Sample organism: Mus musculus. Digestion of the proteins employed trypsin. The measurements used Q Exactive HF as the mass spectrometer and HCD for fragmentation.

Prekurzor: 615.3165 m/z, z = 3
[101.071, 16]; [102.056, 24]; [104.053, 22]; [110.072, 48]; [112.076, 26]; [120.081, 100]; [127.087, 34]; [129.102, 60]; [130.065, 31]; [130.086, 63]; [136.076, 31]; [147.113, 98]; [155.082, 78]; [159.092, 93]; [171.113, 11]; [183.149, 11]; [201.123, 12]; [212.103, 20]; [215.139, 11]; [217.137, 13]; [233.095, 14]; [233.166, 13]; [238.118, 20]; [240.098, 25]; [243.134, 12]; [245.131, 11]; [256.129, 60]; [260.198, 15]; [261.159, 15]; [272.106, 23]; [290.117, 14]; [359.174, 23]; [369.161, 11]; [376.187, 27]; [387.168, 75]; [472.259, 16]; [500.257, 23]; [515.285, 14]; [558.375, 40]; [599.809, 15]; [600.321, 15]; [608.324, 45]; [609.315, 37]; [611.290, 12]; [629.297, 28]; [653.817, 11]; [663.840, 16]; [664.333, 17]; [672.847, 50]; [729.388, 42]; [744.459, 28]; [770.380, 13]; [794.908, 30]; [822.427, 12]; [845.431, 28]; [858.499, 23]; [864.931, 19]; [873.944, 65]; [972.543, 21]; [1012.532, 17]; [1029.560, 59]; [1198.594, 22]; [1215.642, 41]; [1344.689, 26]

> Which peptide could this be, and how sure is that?
PGTMIEWGNNWARAIK 99%

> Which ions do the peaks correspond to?
147.11 -> y(1), 159.09 -> imm(W), 155.08 -> b(2), 387.17 -> b(4), 873.94 -> y(15) 2+, 130.09 -> y(1)-NH3, 129.10 -> y(1)-H2O, 256.13 -> b(3), 1029.56 -> y(9), 672.85 -> y(11) 2+, 608.32 -> y(10) 2+, 729.39 -> y(12) 2+, 1215.64 -> y(10), 558.38 -> y(5), 609.32 -> prec-H2O 3+, 127.09 -> a(2), 794.91 -> y(13) 2+, 845.43 -> y(14) 2+, 744.46 -> y(6), 629.30 -> b(6), 1344.69 -> y(11), 102.06 -> imm(E), 500.26 -> b(5), 272.11 -> internal GTM-H2O, 359.17 -> a(4), 858.50 -> y(7), 104.05 -> imm(M), 972.54 -> y(8), 238.12 -> b(3)-H2O, 864.93 -> y(15)-H2O 2+, 664.33 -> y(11)-NH3 2+, 1012.53 -> y(9)-NH3, 472.26 -> a(5), 663.84 -> y(11)-H2O 2+, 260.20 -> y(2), 599.81 -> y(10)-NH3 2+, 290.12 -> internal GTM, 515.29 -> y(9) 2+, 233.10 -> internal TM, 217.14 -> internal MI-CO, 611.29 -> b(6)-H2O, 243.13 -> internal IE, 215.14 -> internal IE-CO, 245.13 -> internal MI, 369.16 -> b(4)-H2O

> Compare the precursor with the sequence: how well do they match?
Compared with the calculated m/z (615.3139), the error amounts to +4.2 ppm.